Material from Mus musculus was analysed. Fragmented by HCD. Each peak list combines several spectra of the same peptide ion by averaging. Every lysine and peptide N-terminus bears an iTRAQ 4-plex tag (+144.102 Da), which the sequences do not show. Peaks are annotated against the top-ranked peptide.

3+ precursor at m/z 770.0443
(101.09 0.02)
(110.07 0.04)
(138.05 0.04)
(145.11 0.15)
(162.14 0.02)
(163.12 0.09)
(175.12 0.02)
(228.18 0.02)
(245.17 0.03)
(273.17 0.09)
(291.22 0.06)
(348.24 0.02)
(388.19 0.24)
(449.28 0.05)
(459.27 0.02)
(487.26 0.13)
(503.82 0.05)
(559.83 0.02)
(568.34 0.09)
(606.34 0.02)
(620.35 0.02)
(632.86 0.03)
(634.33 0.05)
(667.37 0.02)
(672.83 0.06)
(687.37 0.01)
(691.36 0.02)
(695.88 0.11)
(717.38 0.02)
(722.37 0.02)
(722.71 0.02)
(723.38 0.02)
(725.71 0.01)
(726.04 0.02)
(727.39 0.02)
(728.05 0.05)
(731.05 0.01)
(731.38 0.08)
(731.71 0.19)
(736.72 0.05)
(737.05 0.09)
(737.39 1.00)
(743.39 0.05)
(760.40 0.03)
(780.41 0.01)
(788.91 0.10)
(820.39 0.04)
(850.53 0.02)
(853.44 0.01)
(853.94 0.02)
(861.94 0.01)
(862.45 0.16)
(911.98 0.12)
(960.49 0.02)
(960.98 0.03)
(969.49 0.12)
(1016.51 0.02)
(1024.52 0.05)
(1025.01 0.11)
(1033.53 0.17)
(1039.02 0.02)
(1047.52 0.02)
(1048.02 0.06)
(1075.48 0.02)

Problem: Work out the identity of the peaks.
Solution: y1 at 291.22, y2 at 348.24, y3 at 449.28, y5 at 850.53, y6++ at 503.82, y7++ at 568.34, y8++ at 632.86, b1 at 273.17, b2 at 388.19, b3 at 487.26, b4 at 634.33, b5 at 691.36, b6 at 820.39, y9-H3PO4++ at 667.37, y10-H3PO4++ at 695.88, y11-H3PO4++ at 760.40, y12-H3PO4++ at 788.91, y13-H3PO4++ at 862.45, y14-H3PO4++ at 911.98, y15-H3PO4++ at 969.49, b9-H3PO4 at 1075.48, a1 at 245.17, a3 at 459.27, a4 at 606.34, precursor-H3PO4+++ at 737.39, cleaved tag at 145.11

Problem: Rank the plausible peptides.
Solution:
  QDVFGEGS(+79.97)EERKETGK 99%

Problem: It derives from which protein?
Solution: Solute carrier family 38 member 10 (Slc38a10, Q5I012), residues 880 to 895.

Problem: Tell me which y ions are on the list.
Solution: y1, y2, y3, y5, y6, y7 and y8.